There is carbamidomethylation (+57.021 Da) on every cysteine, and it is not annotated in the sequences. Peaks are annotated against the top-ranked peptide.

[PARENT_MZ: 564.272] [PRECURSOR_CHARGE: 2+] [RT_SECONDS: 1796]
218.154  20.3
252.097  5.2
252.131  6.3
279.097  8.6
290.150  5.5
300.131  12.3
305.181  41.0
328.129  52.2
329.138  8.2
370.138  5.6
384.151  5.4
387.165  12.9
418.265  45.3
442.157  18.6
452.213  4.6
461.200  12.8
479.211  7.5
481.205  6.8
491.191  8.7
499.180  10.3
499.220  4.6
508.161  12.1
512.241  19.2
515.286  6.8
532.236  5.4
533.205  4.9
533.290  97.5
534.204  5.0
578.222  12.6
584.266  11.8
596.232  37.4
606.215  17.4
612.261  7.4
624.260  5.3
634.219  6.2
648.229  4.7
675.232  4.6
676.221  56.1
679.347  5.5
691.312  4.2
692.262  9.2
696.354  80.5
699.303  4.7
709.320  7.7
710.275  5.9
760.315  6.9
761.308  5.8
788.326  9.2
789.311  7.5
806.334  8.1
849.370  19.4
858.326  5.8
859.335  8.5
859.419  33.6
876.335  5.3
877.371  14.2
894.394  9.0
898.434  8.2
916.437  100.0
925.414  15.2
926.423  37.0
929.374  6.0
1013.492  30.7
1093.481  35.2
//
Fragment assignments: 916.437: y8 | 533.290: y5 | 696.354: y6 | 418.265: y4 | 305.181: y3 | 596.232: int(PGYYD) | 859.419: y7 | 1013.492: y9 | 442.157: int(YYD) | 578.222: b5-NH3 | 499.180: int(GYYD) | 692.262: b6-H2O | 279.097: int(YD) | 898.434: y8-H2O | 806.334: b7-NH3 | 709.320: int(PGYYDI) | 479.211: int(YDIS) | 481.205: int(PGYY) | 515.286: y5-H2O | 710.275: b6 | 384.151: int(GYY) | 252.097: b3-NH3
Peptide matches:
#1 NPGYYDISAK - firm, 99%
Modified residues: none | Formula: C51H74N12O17 | Theoretical neutral mass: 1126.5295 Da | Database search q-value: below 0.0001 | Observed mass: 1126.529 Da | Residues the ladder does not order: S8-K10

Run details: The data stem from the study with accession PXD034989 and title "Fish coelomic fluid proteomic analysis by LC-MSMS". Peptides were produced with trypsin as the protease. MS used: timsTOF Pro.